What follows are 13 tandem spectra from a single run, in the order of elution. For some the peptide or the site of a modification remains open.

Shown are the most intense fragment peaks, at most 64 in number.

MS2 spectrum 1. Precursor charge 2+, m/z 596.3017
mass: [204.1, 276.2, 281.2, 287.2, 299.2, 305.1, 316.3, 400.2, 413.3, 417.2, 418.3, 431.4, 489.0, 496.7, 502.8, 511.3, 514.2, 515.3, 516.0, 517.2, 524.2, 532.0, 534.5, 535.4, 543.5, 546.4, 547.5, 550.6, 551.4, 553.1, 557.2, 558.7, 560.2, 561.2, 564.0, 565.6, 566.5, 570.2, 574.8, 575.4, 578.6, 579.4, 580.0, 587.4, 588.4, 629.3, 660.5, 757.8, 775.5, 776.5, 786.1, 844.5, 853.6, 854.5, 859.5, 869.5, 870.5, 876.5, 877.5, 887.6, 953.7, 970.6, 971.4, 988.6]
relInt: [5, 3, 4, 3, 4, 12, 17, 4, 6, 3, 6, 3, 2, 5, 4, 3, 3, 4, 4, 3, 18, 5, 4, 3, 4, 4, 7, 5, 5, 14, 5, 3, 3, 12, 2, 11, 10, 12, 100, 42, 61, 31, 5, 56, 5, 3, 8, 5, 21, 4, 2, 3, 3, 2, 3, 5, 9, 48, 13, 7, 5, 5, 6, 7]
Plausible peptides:
* SGK(carb)TDNQLTGK - likely
* (carb)-SGKTDNQLTGK - unlikely
The peaks do not settle the modification site.
Organism: Bacillus subtilis
Peak labels (best match): y3 at 305.1, y4 at 418.3, y5 at 546.4, y6 at 660.5, y7 at 775.5, y8 at 876.5, y9^2+ at 524.2, y10^2+ at 553.1, b3 at 316.3, b8 at 887.6, b9 at 988.6, y3-H2O at 287.2, b3-NH3 at 299.2, b4-NH3 at 400.2, b6-NH3 at 629.3, b8-H2O at 869.5, b8-NH3 at 870.5, b9-H2O at 970.6, p-H2O^2+ at 587.4, y7 13C at 776.5, y8 13C at 877.5

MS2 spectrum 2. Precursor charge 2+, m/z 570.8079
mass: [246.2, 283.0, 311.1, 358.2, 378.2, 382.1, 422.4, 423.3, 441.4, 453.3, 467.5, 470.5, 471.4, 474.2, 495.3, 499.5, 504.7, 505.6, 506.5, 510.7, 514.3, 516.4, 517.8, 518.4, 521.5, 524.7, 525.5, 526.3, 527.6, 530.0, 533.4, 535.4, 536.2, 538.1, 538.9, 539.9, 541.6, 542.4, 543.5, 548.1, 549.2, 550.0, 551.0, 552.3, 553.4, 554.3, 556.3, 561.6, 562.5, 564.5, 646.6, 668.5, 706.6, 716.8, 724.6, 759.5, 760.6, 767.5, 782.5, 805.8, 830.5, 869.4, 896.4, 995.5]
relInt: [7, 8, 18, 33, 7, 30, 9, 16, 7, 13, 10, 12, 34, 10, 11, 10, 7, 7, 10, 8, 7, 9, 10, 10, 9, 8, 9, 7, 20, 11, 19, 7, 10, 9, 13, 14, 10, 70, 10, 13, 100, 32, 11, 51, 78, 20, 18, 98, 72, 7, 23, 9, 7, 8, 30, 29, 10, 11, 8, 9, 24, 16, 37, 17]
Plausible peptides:
* M(ox)YAIIK(carb)TGGK - unlikely
* M(ox)YAIIKTGGK(carb) - unlikely
The peaks do not settle the modification site.
Peak labels (best match): y5 at 533.4, y6 at 646.6, y7 at 759.5, y8 at 830.5, b2 at 311.1, b3 at 382.1, b4 at 495.3, p-H2O^2+ at 561.6, y7 13C at 760.6

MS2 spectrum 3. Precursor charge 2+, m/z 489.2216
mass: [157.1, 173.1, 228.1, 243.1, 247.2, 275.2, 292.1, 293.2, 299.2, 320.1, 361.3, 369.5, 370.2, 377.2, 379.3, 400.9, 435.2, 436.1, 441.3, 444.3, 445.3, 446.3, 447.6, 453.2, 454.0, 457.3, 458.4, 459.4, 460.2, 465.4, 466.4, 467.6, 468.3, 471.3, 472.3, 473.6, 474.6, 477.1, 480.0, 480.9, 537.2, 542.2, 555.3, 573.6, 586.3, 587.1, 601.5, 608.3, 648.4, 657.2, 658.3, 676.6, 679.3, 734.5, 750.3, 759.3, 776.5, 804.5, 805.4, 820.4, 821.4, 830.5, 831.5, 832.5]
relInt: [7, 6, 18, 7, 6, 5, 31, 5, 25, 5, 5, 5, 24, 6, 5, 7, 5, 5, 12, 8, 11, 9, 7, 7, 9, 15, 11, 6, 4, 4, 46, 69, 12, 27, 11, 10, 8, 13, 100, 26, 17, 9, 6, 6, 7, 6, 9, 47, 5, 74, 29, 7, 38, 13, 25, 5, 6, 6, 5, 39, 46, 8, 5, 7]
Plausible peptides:
* (carb)-IAAAAC(cam)DDK - probable
Precursor mass error: +0.3 ppm; Matched intensity: 36%; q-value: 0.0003; Organism: Bacillus subtilis
Peak labels: y3 at 377.2, y4 at 537.2, y5 at 608.3, y6 at 679.3, y7 at 750.3, y8 at 821.4, b1 at 157.1, b2 at 228.1, b3 at 299.2, b4 at 370.2, b5 at 441.3, p-H2O^2+ at 480.0

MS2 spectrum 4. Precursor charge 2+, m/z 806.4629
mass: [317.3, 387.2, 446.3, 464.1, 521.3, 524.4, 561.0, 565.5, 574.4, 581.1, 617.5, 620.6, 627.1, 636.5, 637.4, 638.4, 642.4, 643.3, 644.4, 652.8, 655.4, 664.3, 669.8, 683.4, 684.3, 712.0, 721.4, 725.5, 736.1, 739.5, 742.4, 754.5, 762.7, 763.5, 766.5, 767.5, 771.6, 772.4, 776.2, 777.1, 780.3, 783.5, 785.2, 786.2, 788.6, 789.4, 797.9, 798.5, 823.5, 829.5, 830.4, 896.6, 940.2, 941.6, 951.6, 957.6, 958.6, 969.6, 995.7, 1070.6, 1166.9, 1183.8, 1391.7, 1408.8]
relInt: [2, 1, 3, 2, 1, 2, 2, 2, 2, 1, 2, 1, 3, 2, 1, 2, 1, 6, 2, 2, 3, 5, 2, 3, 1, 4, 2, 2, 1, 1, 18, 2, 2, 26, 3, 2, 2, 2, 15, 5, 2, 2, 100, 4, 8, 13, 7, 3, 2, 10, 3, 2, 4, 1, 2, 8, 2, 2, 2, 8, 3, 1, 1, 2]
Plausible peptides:
* LINERGNVVK(carb)EIGK - unlikely
Peak labels: y3 at 317.3, y4 at 446.3, y11^2+ at 636.5, b6 at 683.4, b10 at 1166.9, a6 at 655.4, b6 13C at 684.3

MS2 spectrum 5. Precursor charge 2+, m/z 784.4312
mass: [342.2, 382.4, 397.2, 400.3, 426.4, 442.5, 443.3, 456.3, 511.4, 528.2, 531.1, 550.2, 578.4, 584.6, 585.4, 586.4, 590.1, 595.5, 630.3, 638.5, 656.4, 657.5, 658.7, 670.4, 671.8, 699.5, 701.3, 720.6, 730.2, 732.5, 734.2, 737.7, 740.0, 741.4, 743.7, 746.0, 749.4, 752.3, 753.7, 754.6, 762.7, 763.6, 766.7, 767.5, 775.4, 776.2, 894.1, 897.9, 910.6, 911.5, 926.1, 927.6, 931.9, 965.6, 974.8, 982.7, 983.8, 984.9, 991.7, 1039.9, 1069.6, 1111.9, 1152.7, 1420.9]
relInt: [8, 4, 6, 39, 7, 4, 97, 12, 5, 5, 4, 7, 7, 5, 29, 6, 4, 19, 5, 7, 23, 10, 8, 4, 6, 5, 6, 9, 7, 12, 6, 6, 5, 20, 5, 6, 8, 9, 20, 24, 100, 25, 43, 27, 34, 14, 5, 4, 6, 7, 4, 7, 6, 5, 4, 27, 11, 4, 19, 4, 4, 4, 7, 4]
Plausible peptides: no peptide assigned

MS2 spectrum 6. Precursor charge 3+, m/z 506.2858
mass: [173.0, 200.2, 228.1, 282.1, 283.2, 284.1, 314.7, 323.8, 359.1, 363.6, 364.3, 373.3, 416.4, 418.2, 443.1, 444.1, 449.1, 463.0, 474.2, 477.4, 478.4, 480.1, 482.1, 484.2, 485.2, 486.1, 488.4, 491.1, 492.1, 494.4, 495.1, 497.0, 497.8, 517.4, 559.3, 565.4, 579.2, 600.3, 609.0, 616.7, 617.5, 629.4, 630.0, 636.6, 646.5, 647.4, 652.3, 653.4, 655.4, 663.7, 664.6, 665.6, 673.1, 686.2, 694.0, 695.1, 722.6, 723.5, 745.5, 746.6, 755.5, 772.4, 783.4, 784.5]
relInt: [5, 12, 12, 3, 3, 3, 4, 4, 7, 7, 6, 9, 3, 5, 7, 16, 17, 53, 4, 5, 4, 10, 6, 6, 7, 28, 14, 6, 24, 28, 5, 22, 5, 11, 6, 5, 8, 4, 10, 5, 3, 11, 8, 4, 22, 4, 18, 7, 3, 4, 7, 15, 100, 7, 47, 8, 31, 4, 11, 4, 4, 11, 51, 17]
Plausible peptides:
* (carb)-ESTVRGVVETLRK - possible
Peak labels: y3 at 416.4, y4 at 517.4, y5 at 646.5, y6 at 745.5, y6^2+ at 373.3, y10^2+ at 579.2, y12^2+ at 673.1, y12^3+ at 449.1, b1 at 173.0, b7 at 772.4, b6-H2O at 655.4, y5-NH3 or y11^2+ at 629.4, y5 13C at 647.4, y6 13C at 746.6

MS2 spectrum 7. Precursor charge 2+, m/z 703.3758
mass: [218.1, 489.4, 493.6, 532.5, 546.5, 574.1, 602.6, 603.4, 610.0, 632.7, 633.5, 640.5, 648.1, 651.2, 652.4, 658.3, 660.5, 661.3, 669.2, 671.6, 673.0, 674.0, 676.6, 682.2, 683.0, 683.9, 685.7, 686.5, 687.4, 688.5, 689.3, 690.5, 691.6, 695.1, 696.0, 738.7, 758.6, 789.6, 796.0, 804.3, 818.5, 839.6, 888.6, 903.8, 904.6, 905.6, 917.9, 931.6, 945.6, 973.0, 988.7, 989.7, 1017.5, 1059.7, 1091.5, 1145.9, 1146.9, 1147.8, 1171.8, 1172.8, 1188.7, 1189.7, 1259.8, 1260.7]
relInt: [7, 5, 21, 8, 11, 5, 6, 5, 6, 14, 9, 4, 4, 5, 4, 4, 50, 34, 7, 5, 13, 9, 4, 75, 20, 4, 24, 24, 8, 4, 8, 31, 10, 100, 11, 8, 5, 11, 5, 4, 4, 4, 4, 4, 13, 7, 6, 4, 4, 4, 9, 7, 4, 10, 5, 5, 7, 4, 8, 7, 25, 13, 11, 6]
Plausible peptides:
* (carb)-VYDNIRIAAEAK - probable
Precursor mass error: +0.7 ppm; Matched intensity: 21%; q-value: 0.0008; Organism: Bacillus subtilis
Peak labels: y2 at 218.1, y5 at 489.4, y6 at 602.6, y7 at 758.6, y9^2+ at 493.6, y11^2+ at 632.7, b6 at 804.3, b8 at 988.7, b9 at 1059.7, b10 at 1188.7, b11 at 1259.8, b10-NH3 at 1171.8, b8 13C at 989.7, b10-NH3 13C at 1172.8, b10 13C at 1189.7, b11 13C at 1260.7

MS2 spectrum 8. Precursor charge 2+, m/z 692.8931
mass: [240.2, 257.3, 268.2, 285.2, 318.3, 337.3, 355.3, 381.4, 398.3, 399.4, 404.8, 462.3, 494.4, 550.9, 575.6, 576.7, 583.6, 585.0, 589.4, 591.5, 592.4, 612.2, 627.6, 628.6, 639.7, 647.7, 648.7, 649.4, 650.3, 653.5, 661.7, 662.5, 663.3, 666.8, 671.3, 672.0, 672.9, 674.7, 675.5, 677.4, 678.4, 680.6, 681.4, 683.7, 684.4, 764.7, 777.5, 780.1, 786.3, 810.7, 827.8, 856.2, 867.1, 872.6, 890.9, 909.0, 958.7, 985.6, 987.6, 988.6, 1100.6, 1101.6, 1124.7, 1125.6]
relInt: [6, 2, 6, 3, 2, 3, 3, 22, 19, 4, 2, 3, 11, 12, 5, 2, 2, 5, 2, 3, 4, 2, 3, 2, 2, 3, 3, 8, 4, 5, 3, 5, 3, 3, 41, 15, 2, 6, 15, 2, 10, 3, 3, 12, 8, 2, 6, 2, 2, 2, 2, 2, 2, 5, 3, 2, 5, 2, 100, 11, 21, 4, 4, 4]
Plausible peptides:
* (carb)-KLLPLSDLGSGGGK - likely
* K(carb)LLPLSDLGSGGGK - unlikely
The peaks do not settle the modification site.
Organism: Bacillus subtilis
Peak labels (best match): y4 at 318.3, y6 at 462.3, y9 at 777.5, y11 at 987.6, y11^2+ at 494.4, y12 at 1100.6, y12^2+ at 550.9, b2 at 285.2, b3 at 398.3, b11 at 1124.7, y10-H2O at 872.6, b2-NH3 at 268.2, b3-NH3 at 381.4, b5-NH3 at 591.5, b6-NH3 at 678.4, a2 at 257.3, p-H2O^2+ at 683.7, b3 13C at 399.4, y11 13C at 988.6, y12 13C at 1101.6

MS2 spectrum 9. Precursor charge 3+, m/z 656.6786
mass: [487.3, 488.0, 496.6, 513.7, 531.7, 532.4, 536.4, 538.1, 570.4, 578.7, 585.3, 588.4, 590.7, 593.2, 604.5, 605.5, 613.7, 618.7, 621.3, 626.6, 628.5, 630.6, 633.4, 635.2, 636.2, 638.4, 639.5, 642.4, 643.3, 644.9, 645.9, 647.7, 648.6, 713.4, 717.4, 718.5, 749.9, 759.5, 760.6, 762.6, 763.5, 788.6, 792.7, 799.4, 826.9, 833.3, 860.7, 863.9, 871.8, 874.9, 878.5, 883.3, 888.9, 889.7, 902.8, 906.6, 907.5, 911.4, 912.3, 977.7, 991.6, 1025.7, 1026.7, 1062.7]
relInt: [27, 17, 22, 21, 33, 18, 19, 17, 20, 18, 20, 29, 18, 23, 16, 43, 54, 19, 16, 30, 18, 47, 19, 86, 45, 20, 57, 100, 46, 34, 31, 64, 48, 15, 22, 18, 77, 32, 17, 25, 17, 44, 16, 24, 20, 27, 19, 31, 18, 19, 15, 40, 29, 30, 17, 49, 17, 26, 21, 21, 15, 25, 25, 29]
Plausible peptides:
* (carb)-NKTAFGESLAFVNTQLGK - likely
Peak labels: y7 at 759.5, y8 at 906.6, y9 at 977.7, b8 at 878.5, b9 at 991.6, b9^2+ at 496.6, b10 at 1062.7, b10^2+ at 531.7, b14^2+ at 762.6, b15^2+ at 826.9, b16^2+ at 883.3, b5-NH3 at 588.4, b5 or b11^2+ at 605.5, y7 13C at 760.6, y8 13C at 907.5

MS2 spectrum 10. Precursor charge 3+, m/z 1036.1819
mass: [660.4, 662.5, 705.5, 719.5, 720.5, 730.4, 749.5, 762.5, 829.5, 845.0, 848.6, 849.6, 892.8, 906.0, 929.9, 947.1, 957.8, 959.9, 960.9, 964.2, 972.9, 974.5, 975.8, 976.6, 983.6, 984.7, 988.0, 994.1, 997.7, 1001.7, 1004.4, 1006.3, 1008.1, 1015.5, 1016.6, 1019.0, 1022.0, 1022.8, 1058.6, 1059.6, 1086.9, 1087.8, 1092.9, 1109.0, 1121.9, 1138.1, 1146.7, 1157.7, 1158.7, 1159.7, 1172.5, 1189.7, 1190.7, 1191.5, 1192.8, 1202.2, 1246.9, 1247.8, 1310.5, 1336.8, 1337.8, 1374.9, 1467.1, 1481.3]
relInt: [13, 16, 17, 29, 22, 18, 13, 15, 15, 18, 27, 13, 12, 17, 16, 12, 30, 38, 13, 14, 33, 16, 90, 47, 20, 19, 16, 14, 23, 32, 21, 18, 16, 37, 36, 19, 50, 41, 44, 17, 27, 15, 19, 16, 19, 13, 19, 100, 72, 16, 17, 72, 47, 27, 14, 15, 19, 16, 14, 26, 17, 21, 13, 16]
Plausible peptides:
* (carb)-IGDGQQRFIVGPC(cam)AVESYEQVAEVAAAAK - unlikely
Peak labels: y8 at 730.4, y9 at 829.5, y10 at 957.8, y13 at 1336.8, y18^2+ at 947.1, y19^2+ at 975.8, b9 at 1058.6, b10 at 1157.7, b17^2+ at 929.9, b9 13C at 1059.6, b10 13C at 1158.7, y13 13C at 1337.8

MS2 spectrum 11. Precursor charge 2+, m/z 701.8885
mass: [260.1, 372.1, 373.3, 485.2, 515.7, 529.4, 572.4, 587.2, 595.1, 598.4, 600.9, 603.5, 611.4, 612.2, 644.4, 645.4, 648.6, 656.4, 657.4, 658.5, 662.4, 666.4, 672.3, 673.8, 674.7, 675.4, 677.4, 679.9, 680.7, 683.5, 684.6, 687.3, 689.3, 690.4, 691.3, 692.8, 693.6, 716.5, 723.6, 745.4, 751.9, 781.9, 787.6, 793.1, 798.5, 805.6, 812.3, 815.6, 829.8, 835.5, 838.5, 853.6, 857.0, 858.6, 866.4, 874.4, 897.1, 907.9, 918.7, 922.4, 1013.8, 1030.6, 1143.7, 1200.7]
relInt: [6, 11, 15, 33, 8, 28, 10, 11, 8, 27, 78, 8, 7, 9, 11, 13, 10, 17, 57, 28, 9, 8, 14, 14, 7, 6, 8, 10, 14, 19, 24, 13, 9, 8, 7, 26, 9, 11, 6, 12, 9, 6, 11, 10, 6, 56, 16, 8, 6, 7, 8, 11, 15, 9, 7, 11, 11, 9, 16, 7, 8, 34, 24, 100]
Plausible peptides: no confident match

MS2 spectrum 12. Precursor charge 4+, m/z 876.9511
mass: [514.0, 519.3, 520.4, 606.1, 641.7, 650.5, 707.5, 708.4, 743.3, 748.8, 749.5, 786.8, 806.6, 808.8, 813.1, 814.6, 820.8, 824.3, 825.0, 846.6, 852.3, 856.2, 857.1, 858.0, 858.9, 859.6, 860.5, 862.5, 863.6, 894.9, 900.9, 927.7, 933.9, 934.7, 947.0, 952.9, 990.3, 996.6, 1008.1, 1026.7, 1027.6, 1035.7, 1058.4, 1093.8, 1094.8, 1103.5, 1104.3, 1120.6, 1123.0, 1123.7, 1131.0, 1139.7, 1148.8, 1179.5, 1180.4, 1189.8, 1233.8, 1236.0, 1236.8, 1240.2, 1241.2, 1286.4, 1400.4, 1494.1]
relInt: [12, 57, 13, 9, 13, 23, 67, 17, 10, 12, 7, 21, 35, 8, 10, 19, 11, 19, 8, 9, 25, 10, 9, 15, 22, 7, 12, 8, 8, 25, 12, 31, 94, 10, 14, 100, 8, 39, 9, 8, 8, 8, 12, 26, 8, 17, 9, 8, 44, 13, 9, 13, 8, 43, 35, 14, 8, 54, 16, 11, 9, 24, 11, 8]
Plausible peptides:
* (carb)-VRGMDIVIVTTANTDEEARELLTQVGMPFQK - possible
Peak labels: y4 at 519.3, y5 at 650.5, y6 at 707.5, y7 at 806.6, y9 at 1035.7, y10 at 1148.8, y21^2+ at 1189.8, y22^2+ at 1240.2, y23^3+ at 860.5, b7 at 814.6, b8 at 927.7, b9 at 1026.7, b9^2+ at 514.0, b19^2+ at 1058.4, b20^2+ at 1123.0, b21^2+ at 1179.5, b22^2+ at 1236.0, b23^2+ at 1286.4, b24^3+ at 900.9, b25^3+ at 933.9, b26^3+ at 952.9, b27^2+ at 1494.1, b30^3+ at 1120.6, y4 13C at 520.4, y6 13C at 708.4

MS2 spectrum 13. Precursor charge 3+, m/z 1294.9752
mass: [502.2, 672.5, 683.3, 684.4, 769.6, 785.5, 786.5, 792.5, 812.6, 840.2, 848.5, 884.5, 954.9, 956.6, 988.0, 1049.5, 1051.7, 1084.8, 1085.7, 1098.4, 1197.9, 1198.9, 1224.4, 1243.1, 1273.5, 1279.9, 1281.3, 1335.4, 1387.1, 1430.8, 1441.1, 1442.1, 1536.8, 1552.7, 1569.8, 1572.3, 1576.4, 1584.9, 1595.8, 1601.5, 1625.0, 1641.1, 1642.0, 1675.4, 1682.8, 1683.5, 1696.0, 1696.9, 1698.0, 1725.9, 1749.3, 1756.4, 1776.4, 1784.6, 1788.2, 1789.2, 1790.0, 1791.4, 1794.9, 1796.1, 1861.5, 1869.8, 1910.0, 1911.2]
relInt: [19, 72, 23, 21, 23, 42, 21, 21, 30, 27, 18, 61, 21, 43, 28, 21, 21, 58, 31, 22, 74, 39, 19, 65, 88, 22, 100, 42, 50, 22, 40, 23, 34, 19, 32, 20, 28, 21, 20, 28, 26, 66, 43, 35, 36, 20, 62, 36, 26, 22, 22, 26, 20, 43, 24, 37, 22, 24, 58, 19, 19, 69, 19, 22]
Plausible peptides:
* (carb)-DLTFYEADLLDREAVDSVFAENEIEAVIHFAGLK - probable
Precursor mass error: +1.0 ppm; Matched intensity: 46%; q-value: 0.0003; Organism: Bacillus subtilis
Peak labels: y6 at 672.5, y7 at 785.5, y8 at 884.5, y10 at 1084.8, y11 at 1197.9, y13 at 1441.1, y14 at 1569.8, y15 at 1641.1, y16 at 1788.2, y25^2+ at 1387.1, y30^2+ at 1682.8, b5 at 683.3, b6 at 812.6, b10 at 1224.4, b13 at 1625.0, b14 at 1696.0, b14^2+ at 848.5, b15 at 1794.9, b16 at 1910.0, y7 13C at 786.5, y10 13C at 1085.7, y11 13C at 1198.9, y13 13C at 1442.1, y15 13C at 1642.0, b14 13C at 1696.9, b15 13C at 1796.1

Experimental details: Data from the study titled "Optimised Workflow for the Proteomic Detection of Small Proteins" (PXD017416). Sample: Bacillus subtilis subsp. subtilis str. 168. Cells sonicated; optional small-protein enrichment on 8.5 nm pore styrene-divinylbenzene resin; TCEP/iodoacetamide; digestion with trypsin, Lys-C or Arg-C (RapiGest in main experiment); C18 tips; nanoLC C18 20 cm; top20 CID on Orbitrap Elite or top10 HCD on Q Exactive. Recorded for this sample: strain: 168 trp+; material: cells; extract: Lys-C digest; method: LTQ Orbitrap Elite, CID. Digested with trypsin. Acquired with CID fragmentation. The fragment scans are low resolution (about ±0.5 m/z).